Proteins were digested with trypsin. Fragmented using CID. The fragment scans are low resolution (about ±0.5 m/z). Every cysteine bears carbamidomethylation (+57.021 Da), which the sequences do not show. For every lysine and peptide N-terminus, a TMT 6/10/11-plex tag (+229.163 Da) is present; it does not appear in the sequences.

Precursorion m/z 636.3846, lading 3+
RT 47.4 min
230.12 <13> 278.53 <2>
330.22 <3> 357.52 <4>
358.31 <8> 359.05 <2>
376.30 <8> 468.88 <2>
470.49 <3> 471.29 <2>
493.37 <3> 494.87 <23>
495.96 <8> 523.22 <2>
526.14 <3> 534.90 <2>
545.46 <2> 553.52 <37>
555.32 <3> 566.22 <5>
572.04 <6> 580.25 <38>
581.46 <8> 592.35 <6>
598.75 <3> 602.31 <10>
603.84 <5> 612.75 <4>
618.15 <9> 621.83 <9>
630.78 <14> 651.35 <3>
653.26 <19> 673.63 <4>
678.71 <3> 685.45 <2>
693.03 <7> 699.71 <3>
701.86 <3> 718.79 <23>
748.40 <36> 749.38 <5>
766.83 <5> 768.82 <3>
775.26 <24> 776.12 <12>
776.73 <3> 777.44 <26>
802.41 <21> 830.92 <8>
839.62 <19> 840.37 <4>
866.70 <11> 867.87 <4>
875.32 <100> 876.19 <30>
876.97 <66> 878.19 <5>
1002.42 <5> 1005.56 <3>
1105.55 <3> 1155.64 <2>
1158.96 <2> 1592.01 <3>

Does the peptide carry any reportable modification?
No, none to report.

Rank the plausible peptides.
QLMAEKPQFK
Estimated probability: 0.99
Alternative assignments: n/a

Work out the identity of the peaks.
m/z 376.30: y1 +K
m/z 523.22: y2 +F
m/z 651.35: y3 +Q
m/z 748.40: y4 +P
m/z 1105.55: y5 +K
m/z 553.52: y5(2+)
m/z 618.15: y6(2+) +E
m/z 653.26: y7(2+) +A
m/z 718.79: y8(2+) +M
m/z 775.26: y9(2+) +L
m/z 602.31: b3 +QLM
m/z 802.41: b5 +AE
m/z 580.25: b6(2+) +K
m/z 693.03: b8(2+) +PQ
m/z 330.22: a1
m/z 358.31: b1 or y1-H2O
m/z 630.78: precursor-H2O(3+)
m/z 749.38: y4 13C

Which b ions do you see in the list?
b3, b5, b6 and b8.

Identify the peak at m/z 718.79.
m/z 718.79 is due to y8(2+), that is, the last 8 residues (MAEKPQFK), charge 2+.